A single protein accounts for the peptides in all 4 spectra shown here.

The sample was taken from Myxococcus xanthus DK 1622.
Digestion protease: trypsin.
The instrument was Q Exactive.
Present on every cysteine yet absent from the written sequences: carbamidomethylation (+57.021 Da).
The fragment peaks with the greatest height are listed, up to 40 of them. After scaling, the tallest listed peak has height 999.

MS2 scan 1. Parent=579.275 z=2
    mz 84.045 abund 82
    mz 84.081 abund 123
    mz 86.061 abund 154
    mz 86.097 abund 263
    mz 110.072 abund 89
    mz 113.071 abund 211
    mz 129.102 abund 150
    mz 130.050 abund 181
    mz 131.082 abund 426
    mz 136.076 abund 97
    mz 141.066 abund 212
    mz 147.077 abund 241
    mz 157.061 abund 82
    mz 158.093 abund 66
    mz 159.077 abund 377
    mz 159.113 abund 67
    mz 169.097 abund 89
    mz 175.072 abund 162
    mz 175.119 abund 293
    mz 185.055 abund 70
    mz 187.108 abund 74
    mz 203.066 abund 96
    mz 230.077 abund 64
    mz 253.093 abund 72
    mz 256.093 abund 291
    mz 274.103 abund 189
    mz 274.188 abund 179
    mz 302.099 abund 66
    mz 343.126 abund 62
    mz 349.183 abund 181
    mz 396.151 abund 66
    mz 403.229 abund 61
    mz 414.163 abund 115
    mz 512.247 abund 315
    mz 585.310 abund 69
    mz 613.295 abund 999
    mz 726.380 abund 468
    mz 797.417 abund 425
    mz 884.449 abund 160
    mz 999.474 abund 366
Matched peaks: 613.30 (y(5)+), 726.38 (y(6)+), 131.08 (a(2)+), 797.42 (y(7)+), 159.08 (b(2)+), 999.47 (y(9)+), 512.25 (y(4)+), 175.12 (y(1)+), 256.09 (b(3)-H2O+), 86.10 (L/I immonium), 147.08 (SS-CO internal), 141.07 (b(2)-H2O+), 274.10 (b(3)+), 349.18 (y(3)+), 175.07 (SS internal), 884.45 (y(8)+), 414.16 (b(5)-H2O+), 136.08 (Y immonium), 203.07 (DS internal), 157.06 (SS-H2O internal), 185.06 (DS-H2O internal), 158.09 (y(1)-NH3+), 343.13 (b(4)-H2O+)
First choice: GTDSAITYSSR [very high, 99%]

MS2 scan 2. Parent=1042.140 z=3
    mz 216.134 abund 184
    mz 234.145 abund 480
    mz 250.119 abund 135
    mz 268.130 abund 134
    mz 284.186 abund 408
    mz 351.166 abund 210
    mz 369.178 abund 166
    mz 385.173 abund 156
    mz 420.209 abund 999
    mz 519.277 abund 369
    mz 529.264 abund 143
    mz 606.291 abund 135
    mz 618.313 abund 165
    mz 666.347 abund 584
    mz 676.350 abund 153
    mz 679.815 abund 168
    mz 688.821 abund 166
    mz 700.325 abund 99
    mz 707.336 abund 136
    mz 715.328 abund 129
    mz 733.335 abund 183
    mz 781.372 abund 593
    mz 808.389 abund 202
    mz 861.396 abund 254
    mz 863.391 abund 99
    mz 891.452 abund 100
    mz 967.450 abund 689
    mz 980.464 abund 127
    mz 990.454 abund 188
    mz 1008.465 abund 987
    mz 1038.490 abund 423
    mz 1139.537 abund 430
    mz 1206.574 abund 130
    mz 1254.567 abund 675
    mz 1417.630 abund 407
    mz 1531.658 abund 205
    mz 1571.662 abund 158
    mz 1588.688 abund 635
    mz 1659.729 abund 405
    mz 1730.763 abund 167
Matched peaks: 420.21 (y(4)+), 1008.47 (b(9)+), 967.45 (y(8)+), 1254.57 (y(11)+), 1588.69 (y(14)+), 781.37 (y(7)+), 666.35 (y(6)+), 234.15 (y(2)+), 1139.54 (y(10)+), 1038.49 (y(9)+), 1417.63 (y(12)+), 1659.73 (y(15)+), 519.28 (y(5)+), 861.40 (b(8)+), 1531.66 (y(13)+), 990.45 (b(9)-H2O+), 216.13 (y(2)-H2O+), 733.34 (b(7)+), 1730.76 (y(16)+), 688.82 (b(13)-H2O++), 618.31 (b(6)+), 1571.66 (y(14)-NH3+), 385.17 (b(4)-H2O+), 529.26 (PTSTAA internal), 1206.57 (b(11)+), 715.33 (b(7)-H2O+), 980.46 (a(9)+)
First choice: AETTSKDQFPTSTAAGNYDTAWDFVGESK [very high, 99%]

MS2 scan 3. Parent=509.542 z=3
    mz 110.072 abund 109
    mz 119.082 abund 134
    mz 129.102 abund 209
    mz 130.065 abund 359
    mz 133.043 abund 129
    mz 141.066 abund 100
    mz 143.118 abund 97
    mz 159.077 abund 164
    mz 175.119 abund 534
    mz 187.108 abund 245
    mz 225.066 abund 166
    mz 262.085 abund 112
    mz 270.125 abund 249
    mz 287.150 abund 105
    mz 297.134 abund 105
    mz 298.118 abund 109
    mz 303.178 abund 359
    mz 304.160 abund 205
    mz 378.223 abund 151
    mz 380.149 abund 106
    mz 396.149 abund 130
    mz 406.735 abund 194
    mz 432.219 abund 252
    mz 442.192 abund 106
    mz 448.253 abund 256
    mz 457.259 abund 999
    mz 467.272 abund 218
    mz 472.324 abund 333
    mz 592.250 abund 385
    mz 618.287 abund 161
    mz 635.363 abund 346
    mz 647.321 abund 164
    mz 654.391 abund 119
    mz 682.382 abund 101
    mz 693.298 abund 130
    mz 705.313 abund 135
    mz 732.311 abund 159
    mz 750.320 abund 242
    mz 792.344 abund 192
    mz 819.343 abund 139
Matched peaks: 175.12 (y(1)+), 592.25 (y(4)+), 303.18 (y(2)+), 432.22 (y(3)+), 750.32 (y(6)+), 732.31 (y(6)-H2O+), 819.34 (y(7)-H2O+), 693.30 (y(5)+), 133.04 (C(cam) immonium), 298.12 (b(2)-NH3+), 287.15 (a(2)+), 297.13 (b(2)-H2O+)
First choice: QWTCNSGTCEQR [very high, 99%]
Further peaks fit a co-eluting peptide: ARPAAPAVSSGAADER, charge 3, m/z 509.26; its peaks: 304.16 (y(2)+), 467.27 (b(5)+), 618.29 (y(6)+), 635.36 (b(7)+), 705.31 (y(7)+), 792.34 (y(8)+)

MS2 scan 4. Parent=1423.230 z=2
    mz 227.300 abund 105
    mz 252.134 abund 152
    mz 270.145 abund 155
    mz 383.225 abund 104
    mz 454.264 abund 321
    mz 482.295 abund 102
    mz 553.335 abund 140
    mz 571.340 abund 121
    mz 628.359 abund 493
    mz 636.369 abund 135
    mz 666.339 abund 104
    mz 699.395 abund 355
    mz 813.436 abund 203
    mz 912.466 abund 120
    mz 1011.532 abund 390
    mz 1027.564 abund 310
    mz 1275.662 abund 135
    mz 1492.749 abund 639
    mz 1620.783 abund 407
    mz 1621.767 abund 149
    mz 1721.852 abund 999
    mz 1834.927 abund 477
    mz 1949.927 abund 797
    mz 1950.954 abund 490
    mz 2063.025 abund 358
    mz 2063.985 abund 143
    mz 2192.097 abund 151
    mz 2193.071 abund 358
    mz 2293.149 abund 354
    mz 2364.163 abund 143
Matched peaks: 1721.85 (y(15)+), 1949.93 (y(17)+), 1492.75 (y(13)+), 628.36 (y(5)+), 1834.93 (y(16)+), 1620.78 (y(14)+), 1011.53 (b(10)+), 2063.03 (y(18)+), 699.40 (y(6)+), 2293.15 (y(20)+), 454.26 (PATLA internal), 1027.56 (y(9)+), 813.44 (y(7)+), 270.15 (PAT internal), 252.13 (PAT-H2O internal), 2192.10 (y(19)+), 2364.16 (y(21)+), 553.34 (b(6)+), 1275.66 (y(11)+), 636.37 (b(7)-H2O+), 571.34 (y(4)+), 482.30 (b(5)+)
First choice: VPATLATELDITQGCTFTLNAGPIWR [very high, 99%]

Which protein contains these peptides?
Lipoprotein (MXAN_7199, Q1CWB1).

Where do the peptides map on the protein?
QWTCNSGTCEQR (44-55), VPATLATELDITQGCTFTLNAGPIWR (292-317), AETTSKDQFPTSTAAGNYDTAWDFVGESK (505-533), GTDSAITYSSR (534-544).

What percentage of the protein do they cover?
The peptides cover 78 of the 649 residues, i.e. 12%.